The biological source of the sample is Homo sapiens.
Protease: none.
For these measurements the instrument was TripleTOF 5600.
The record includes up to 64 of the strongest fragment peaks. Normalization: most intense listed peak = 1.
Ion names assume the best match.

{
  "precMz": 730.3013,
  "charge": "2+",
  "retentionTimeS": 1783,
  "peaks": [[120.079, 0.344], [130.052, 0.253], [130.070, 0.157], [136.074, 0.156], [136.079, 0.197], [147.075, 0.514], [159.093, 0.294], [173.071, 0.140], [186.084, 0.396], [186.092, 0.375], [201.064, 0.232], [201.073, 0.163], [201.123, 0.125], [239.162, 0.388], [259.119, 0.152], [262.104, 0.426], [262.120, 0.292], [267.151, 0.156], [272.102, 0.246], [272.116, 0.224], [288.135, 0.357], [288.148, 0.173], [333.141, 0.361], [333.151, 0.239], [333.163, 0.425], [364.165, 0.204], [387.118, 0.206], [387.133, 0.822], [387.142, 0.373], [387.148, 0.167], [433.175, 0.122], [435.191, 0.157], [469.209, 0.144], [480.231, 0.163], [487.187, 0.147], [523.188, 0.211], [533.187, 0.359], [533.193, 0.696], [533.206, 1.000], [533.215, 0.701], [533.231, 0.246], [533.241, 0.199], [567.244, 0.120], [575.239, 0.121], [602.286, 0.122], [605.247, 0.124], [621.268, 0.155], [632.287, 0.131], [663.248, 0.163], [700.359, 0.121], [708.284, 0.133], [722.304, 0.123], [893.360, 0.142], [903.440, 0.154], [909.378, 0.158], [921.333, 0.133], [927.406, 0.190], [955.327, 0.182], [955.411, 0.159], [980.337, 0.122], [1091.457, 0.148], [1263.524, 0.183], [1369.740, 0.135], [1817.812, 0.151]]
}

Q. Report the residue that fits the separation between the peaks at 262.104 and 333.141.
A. Spacing 71.037 -> alanine (A), residue mass 71.037.

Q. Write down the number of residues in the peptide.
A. It contains 14 residues.

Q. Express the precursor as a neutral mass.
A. Using (m/z − 1.00728) × 2, the mass is 1458.588 Da.

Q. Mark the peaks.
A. 147.08 y1 +Q; 262.10 y2 +D; 333.14 y3 +A; 533.21 y5 +PC; 893.36 y9; 186.08 b2 +AN; 333.15 b3 +F; 480.23 b4 +F; 927.41 b9; 130.05 y1-NH3; 621.27 b6-NH3; 909.38 b9-H2O; 387.13 int PCAD; 120.08 imm. F

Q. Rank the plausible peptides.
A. ANFFSASCVPCADQ
Confidence: near certain, 99%

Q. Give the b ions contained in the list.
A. b2, b3, b4 and b9.

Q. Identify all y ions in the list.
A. y1, y2, y3, y5 and y9.